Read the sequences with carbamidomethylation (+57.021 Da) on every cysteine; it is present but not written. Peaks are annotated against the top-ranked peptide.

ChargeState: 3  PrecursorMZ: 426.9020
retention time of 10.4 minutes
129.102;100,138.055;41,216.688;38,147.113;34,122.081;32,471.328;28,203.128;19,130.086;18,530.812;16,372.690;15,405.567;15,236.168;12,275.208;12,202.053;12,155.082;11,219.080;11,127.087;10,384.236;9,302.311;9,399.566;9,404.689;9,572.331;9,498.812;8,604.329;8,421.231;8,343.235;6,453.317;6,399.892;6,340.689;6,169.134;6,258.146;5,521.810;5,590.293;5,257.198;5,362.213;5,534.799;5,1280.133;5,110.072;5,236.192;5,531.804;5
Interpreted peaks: 147.113: y1 +K, 275.208: y2 +K, 471.328: y4 +PV, 236.168: y4 2+, 530.812: y9 2+, 604.329: y10 2+ +M[+15.9949], 219.080: b2 +AM[+15.9949], 404.689: b7 2+, 129.102: y1-H2O, 130.086: y1-NH3, 257.198: y2-H2O, 453.317: y4-H2O, 498.812: y9-CH4SO 2+, 521.810: y9-H2O 2+, 572.331: y10-CH4SO 2+, 155.082: b2-CH4SO, 405.567: precursor-CH4SO 3+, 421.231: precursor-NH3 3+
Sequences that fit: {"AM[+15.9949]AM[+15.9949]KKDPVKK": 0.99}
Modifications: oxidation on M2 and oxidation on M4
Chemical formula: C54H99N15O16S2
Calculated mass: 1277.6836 Da
Precursor mass error: +0.5 ppm
Bond coverage: 5 of 10
Protein: Heterogeneous nuclear ribonucleoprotein A/B (HNRNPAB, Q99729)
Protein positions: 144-154
Protein's organism: Homo sapiens
Observed mass: 1277.684 Da
Order taken from the database: A3-D7, P8-V9

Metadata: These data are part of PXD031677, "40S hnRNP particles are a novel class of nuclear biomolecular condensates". Biological source: Homo sapiens. Protease for the digest: trypsin.